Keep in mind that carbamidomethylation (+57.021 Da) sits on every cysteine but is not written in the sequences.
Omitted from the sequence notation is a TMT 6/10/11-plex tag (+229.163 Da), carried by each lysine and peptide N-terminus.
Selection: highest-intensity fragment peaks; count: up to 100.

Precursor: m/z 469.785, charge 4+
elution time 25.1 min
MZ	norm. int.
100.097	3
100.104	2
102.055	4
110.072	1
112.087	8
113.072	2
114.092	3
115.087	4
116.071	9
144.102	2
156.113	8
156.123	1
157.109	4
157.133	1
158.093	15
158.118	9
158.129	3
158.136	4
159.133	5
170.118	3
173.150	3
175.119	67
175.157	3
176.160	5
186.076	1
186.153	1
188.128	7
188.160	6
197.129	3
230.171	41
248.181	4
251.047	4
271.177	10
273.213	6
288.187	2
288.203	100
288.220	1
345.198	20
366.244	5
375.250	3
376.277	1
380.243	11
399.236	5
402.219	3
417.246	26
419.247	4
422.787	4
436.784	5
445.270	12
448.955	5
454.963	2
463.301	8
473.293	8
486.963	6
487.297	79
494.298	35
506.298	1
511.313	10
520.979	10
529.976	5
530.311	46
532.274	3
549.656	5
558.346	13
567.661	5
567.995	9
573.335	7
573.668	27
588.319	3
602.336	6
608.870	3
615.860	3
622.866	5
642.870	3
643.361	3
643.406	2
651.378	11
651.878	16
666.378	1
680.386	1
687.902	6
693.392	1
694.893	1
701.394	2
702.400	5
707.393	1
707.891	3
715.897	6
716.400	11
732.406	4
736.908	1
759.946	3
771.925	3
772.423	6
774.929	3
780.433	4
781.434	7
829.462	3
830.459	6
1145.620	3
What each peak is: Imm-E 102.055, Imm-R-NH3 112.087, y1-H2O+ 157.109, y1-NH3+ 158.093, y1+ 175.119, tag ion 230.171, y2-NH3+ 271.177, y2+ 288.203, b1+ 345.198, b3++ 380.243, y3-H2O+ 399.236, b2+ 402.219, y3+ 417.246, b4++ 436.784, y5++ 445.270, b6+++ 448.955, internal DK 473.293, b7+++ 487.297, b5++ 494.298, y9+++ 511.313, b8+++ 530.311, y4+ 532.274, internal DKD 588.319, internal KDE 602.336
Assignment: DGKLDKDEIR 99%
Modified residues: only the fixed ones
Matched intensity: 60%
From protein: Reticulocalbin-1 (Rcn1, Q05186)
Location: 255-264
Neutral mass: 1875.111 Da
Residues the ladder does not order: none

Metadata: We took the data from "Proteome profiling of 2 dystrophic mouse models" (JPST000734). The sample comes from Mus musculus. The sample: strain: C57BL/6 background; material: tibialis anterior muscle; health: mixed: healthy and Duchenne muscular dystrophy models; time: 80 weeks of age; multiplexed genotypes: wild type, mdx, mdx52 (3 mice each); fraction: IEF fraction 62. The digestion used trypsin. How were the spectra acquired? On Q Exactive, using HCD.